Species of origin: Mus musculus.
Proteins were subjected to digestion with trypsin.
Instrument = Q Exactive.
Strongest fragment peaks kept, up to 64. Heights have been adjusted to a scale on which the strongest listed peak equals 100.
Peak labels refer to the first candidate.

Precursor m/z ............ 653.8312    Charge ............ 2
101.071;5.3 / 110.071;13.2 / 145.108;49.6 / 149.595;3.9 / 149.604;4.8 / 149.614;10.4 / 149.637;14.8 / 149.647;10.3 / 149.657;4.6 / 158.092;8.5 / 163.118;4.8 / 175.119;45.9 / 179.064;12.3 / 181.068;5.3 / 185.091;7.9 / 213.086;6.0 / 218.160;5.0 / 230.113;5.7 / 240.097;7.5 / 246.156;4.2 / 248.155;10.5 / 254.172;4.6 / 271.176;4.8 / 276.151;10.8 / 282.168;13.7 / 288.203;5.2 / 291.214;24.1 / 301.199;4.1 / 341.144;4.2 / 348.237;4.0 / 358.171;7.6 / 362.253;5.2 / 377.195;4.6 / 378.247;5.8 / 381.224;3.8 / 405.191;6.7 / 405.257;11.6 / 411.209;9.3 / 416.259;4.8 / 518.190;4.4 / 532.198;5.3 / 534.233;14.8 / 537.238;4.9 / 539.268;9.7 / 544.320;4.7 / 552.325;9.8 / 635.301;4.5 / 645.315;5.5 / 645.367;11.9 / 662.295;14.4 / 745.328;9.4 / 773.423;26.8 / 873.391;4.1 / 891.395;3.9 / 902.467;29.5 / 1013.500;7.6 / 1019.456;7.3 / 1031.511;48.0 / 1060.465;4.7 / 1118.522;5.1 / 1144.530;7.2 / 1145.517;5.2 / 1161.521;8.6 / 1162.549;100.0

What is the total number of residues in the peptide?
Peptide length = 9 residues.

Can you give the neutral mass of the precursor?
Taking the proton mass 1.00728 off the m/z and then multiplying by 2 gives 1305.648 Da.

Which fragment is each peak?
101.071 (imm Q); 145.108 (whole tag); 158.092 (y1-NH3); 175.119 (y1); 248.155 (a1); 271.176 (y2-NH3); 276.151 (b1); 288.203 (y2); 358.171 (QTQ internal); 377.195 (a2); 405.191 (b2); 416.259 (y3); 534.233 (b3); 544.320 (y4); 645.315 (prec-NH3 2+); 645.367 (y5); 662.295 (b4); 745.328 (b5-H2O); 773.423 (y6); 873.391 (b6-H2O); 891.395 (b6); 902.467 (y7); 1013.500 (y8-H2O); 1019.456 (b7); 1031.511 (y8)

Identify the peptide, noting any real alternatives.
{"[+144.1021]-MEEQTQQIR": "99%"}

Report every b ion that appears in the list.
b1, b2, b3, b4, b6 and b7.

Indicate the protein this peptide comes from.
Apolipoprotein E (Apoe, P08226), residues 253 to 261.

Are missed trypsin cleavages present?
Missed cleavages: none.

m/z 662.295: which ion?
The peak at m/z 662.295 belongs to b4, i.e. the first 4 residues (MEEQ), charge 1+.